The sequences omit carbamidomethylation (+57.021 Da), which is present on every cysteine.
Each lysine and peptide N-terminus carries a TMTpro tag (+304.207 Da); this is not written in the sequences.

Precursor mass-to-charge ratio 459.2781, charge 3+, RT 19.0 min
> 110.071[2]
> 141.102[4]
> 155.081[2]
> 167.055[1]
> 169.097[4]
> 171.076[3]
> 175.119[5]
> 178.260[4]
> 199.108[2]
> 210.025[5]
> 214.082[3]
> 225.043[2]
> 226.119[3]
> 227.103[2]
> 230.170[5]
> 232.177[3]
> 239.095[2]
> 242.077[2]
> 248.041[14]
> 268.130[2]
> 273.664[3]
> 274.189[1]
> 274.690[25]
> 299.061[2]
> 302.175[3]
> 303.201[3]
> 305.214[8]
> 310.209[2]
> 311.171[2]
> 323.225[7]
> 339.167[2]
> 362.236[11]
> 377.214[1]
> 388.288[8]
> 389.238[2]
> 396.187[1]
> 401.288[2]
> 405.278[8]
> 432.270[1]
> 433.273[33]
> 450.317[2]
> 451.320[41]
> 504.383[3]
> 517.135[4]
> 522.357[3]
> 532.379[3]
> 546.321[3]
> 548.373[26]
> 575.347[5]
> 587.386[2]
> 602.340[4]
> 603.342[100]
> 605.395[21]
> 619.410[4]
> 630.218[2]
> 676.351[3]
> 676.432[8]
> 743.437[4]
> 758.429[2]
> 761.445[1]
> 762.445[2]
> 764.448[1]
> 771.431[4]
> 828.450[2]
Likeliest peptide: GAPGSPGPK
Posterior probability: 90%
Modified residues: only the fixed ones
Error: +0.6 ppm
Intensity explained: 44%
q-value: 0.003
Protein match: Collagen alpha-1(XXIV) chain (Col24a1, Q30D77)
Taxon: Mus musculus
Neutral mass: 1374.812 Da
Assigned peaks: int APG (226.12); y2²⁺ (274.69); y3²⁺ (303.20); cleaved tag (305.21); int PGSP (339.17); b1 (362.24); int PGSPG (396.19); a2 (405.28); b2 (433.27); y1 (451.32); y2 (548.37); y3-H2O (587.39); y3 (605.40); a6 (743.44); b6 (771.43); b7 (828.45)

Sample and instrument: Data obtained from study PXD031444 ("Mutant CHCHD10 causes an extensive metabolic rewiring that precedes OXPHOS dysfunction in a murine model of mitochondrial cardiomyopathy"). Sampled organism(s): Mus musculus. Sample conditions: material: heart. Peptides were produced with trypsin as the protease. Fragmentation: HCD; instrument: Orbitrap Fusion Lumos.